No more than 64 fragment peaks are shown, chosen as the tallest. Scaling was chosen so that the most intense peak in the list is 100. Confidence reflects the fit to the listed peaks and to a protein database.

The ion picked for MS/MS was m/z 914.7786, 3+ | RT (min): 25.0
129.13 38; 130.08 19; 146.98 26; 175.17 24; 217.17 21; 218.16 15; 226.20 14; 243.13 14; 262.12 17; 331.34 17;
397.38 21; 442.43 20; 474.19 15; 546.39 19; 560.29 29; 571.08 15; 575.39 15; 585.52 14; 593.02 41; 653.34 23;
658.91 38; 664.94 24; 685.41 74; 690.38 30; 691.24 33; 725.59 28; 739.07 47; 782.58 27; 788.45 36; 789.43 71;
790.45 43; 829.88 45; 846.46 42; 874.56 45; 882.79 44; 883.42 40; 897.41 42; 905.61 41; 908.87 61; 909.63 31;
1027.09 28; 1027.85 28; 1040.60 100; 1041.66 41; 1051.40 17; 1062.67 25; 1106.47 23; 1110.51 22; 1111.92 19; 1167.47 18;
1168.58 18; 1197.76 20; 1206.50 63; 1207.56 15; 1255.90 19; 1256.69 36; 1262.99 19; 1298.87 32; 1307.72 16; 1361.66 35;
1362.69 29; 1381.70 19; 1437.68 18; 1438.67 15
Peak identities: 146.98: y_1 +K, 331.34: y_3 +LA, 1051.40: y_10, 691.24: y_13 2+ +DVD, 1437.68: y_14 +G, 1168.58: b_10, 653.34: b_11 2+ +H, 846.46: b_15 2+, 685.41: b_18 3+ +YAQ, 1106.47: b_20 2+ +AS, 1206.50: b_22 2+ +AE, 1262.99: b_23 2+ +L, 1298.87: b_24 2+ +A, 1197.76: b_22-H2O 2+, 129.13: a_1 or y_1-H2O, 739.07: y_21 3+ or b_13 2+, 908.87: p-H2O 3+, 1438.67: y_14 13C
Proposed peptide: RK(carb)AEEHISSSHGDVDYAQASAELAK
Estimated confidence: moderate, 70%
Measured neutral mass: 2741.314 Da

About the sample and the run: Digestion protease: trypsin. Note that the data were acquired on Orbitrap Fusion with HCD fragmentation. Fragment tolerance: 0.5 m/z.